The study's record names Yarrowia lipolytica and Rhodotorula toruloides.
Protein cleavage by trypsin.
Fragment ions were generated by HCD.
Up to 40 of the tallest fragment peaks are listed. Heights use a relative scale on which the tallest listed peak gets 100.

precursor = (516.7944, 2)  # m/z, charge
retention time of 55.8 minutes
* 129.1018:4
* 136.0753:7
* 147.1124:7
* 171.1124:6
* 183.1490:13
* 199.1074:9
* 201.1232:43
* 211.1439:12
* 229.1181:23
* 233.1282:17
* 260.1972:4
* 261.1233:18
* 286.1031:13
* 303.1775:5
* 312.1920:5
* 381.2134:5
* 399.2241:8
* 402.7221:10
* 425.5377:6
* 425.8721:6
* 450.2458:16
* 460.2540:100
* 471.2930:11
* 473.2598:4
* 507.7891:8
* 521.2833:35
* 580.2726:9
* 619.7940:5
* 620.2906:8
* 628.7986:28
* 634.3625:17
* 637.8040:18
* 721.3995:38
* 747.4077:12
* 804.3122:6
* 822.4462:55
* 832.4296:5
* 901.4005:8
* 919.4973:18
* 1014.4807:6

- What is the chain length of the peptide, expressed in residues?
  It has 10 residues.

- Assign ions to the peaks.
  y3 +AGR = 303.18, y4 +F = 450.25, y5 +A = 521.28, y6 +L = 634.36, y7 +S = 721.40, y8 +T = 822.45, y9 +P = 919.50, y9^2 = 460.25, b2 +LP = 211.14, b3 +T = 312.19, b4 +S = 399.22, y8-18^2 = 402.72, b4-18 = 381.21, a2 = 183.15, precursor-18^2 = 507.79, int(PT-28) = 171.11, int(PT) = 199.11, int(SL) = 201.12

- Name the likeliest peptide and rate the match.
  LPTSLAFAGR
Probability correct: 0.99

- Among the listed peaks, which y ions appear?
  y3, y4, y5, y6, y7, y8 and y9.

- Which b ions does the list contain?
  b2, b3 and b4.